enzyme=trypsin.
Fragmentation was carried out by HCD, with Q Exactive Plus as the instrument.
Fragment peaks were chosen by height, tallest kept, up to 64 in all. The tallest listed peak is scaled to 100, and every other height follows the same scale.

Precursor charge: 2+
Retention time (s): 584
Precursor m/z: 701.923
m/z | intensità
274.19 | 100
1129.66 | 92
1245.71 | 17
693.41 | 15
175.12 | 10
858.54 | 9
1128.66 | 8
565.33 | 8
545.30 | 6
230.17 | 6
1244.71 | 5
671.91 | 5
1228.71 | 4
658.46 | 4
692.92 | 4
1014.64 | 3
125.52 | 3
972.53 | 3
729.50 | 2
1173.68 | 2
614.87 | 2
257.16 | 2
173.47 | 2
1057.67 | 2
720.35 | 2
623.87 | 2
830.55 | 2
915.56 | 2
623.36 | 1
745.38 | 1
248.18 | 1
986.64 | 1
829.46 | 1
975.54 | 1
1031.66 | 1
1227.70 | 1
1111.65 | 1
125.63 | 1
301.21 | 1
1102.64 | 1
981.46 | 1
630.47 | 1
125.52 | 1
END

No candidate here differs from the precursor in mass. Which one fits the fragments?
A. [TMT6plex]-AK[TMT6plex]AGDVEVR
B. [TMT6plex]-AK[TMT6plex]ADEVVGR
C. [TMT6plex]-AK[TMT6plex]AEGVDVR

Best fit: C
Matched fragment ions of the b and y series: 11 for A, 8 for B and 14 for C.

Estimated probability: 0.99
Fragment matches: 175.12 -> y1; 230.17 -> tag ion; 257.16 -> y2-NH3; 274.19 -> y2; 301.21 -> b1; 545.30 -> y5; 565.33 -> b7²⁺; 614.87 -> b8²⁺; 630.47 -> a2; 658.46 -> b2; 692.92 -> prec-H2O²⁺; 693.41 -> prec-NH3²⁺; 729.50 -> b3; 745.38 -> y7; 830.55 -> a4; 858.54 -> b4; 915.56 -> b5; 986.64 -> a6; 1014.64 -> b6; 1102.64 -> y8; 1111.65 -> b7-H2O; 1129.66 -> b7